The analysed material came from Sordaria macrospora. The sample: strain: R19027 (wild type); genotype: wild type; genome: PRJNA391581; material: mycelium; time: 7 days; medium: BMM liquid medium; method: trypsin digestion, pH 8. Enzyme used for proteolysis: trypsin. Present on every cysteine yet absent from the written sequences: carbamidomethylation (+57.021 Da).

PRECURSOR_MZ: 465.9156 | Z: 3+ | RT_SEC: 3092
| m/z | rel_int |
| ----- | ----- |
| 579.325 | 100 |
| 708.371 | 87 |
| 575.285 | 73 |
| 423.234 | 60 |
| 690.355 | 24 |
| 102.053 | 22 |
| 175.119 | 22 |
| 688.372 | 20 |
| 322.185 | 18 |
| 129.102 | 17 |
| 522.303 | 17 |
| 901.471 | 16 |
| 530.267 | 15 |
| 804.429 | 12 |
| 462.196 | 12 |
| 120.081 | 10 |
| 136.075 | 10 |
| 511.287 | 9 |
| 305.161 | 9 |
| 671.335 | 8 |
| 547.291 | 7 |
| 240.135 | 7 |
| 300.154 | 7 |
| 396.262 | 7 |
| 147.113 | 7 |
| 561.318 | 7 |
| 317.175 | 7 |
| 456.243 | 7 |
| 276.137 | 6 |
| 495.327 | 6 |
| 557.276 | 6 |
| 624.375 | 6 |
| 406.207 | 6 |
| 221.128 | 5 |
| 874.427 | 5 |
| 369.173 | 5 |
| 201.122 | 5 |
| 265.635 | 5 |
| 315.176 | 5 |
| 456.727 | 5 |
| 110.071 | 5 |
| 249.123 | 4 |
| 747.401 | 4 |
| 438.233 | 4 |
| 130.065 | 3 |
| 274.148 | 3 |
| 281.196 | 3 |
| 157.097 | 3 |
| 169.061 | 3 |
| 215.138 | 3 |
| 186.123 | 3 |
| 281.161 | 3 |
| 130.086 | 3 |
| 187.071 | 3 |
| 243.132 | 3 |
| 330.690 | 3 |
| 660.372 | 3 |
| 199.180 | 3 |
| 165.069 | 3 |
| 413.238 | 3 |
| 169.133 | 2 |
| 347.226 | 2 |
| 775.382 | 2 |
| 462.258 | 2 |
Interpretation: M[Oxidation]KADLLEGVTFR [secure, 98%]
Mods: oxidation on M1
Molecular formula: C61H102N16O19S
Calculated mass: 1394.7228 Da
Mass error: +1.6 ppm
Intensity explained: 79%
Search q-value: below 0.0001
Observed mass: 1394.725 Da
Order taken from the database: M1-K2, A3-D4
Ions assigned:
  102.053 immonium E
  120.081 immonium F
  129.102 GV-CO internal
  157.097 GV internal
  175.119 y1
  187.071 AD internal
  201.122 VT internal
  215.138 LE-CO internal
  221.128 TF-CO internal
  243.132 LE internal
  249.123 TF internal
  276.137 b2
  281.161 y5-H2O^2+
  300.154 ADL internal
  305.161 y2-NH3
  322.185 y2
  406.207 y3-NH3
  413.238 ADLL internal
  423.234 y3
  462.196 b4
  511.287 b5-CH4SO
  522.303 y4
  547.291 a5
  557.276 b5-H2O
  561.318 y5-H2O
  575.285 b5
  579.325 y5
  624.375 b6-CH4SO
  660.372 a6
  688.372 b6
  690.355 y6-H2O
  708.371 y6
  804.429 y7-NH3
  874.427 b8